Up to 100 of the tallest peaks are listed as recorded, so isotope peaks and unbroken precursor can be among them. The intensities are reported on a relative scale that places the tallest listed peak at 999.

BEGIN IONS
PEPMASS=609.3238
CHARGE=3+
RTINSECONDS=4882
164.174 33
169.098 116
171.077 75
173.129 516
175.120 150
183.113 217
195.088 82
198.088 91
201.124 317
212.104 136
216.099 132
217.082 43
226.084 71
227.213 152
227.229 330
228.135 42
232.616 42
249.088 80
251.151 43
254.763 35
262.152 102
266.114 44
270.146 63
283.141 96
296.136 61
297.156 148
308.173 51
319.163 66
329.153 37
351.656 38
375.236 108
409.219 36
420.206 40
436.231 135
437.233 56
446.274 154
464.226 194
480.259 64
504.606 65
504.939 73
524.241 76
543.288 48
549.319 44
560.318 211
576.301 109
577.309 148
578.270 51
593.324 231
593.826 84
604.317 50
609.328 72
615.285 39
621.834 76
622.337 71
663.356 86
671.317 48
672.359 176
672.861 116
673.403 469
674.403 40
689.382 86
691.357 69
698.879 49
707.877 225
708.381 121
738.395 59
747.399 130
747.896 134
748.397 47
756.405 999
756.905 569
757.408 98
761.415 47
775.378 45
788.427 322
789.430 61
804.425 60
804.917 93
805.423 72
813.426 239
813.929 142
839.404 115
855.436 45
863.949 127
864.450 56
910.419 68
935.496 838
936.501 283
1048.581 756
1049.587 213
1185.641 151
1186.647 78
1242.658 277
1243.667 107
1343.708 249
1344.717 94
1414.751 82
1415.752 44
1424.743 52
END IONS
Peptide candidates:
  VTNPATGHLFDLNALSR, 0.99
Chemical formula: C80H128N24O25
Mass error: +0.7 ppm
Intensity explained: 84%
Bonds covered: 16 of 16
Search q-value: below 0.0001
Source protein: Cation-independent mannose 6-phosphate receptor (igf2r, Q2TTK0)
Protein positions: 1500-1516
Order not fixed by the main ion series: none
Peaks accounted for:
* 756.405 = y_14++
* 935.496 = y_8
* 1048.581 = y_9
* 756.905 = y_14++ 13C
* 173.129 = a_2
* 673.403 = y_6
* 788.427 = y_7
* 201.124 = b_2
* 936.501 = y_8 13C
* 1242.658 = y_11
* 1343.708 = y_12
* 813.426 = y_15++
* 593.324 = y_10++
* 707.877 = y_13++
* 183.113 = b_2-H2O
* 1049.587 = y_9 13C
* 560.318 = y_5
* 464.226 = internal PATGH
* 672.359 = y_12++
* 446.274 = y_4
* 1185.641 = y_10
* 175.120 = y_1
* 577.309 = internal PATGHL
* 297.156 = b_3-H2O
* 813.929 = y_15++ 13C
* 212.104 = internal NP
* 747.896 = y_14-NH3++
* 216.099 = internal TN
* 747.399 = y_14-H2O++
* 863.949 = y_16++
* 708.381 = y_13++ 13C
* 169.098 = internal PA
* 672.861 = y_12++ 13C
* 576.301 = y_16+++
* 375.236 = y_3
* 1243.667 = y_11 13C
* 262.152 = y_2
* 757.408 = y_14++ 13C2
* 283.141 = internal NPA
* 1344.717 = y_12 13C
* 804.917 = y_15-NH3++
* 198.088 = internal TN-H2O
* 663.356 = y_12-H2O++
* 593.826 = y_10++ 13C
* 1414.751 = y_13
* 195.088 = internal GH
* 1186.647 = y_10 13C
* 621.834 = y_11++
* 504.939 = y_14+++ 13C
* 805.423 = y_15-NH3++ 13C
* 609.328 = precursor+++
* 622.337 = y_11++ 13C
* 504.606 = y_14+++
* 270.146 = internal PAT
* 296.136 = internal TGH
* 789.430 = y_7 13C
* 804.425 = y_15-H2O++
* 864.450 = y_16++ 13C
* 308.173 = internal GHL
* 698.879 = y_13-H2O++
* 543.288 = y_5-NH3
* 748.397 = y_14-NH3++ 13C
* 855.436 = y_16-NH3++
* 1415.752 = y_13 13C
* 251.151 = internal HL
* 228.135 = internal LN
* 674.403 = y_6 13C
* 409.219 = internal TGHL

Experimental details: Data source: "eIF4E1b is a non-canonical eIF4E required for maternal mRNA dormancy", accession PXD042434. Material from Danio rerio was analysed. The proteins underwent trypsin digestion. Precursors were fragmented using HCD.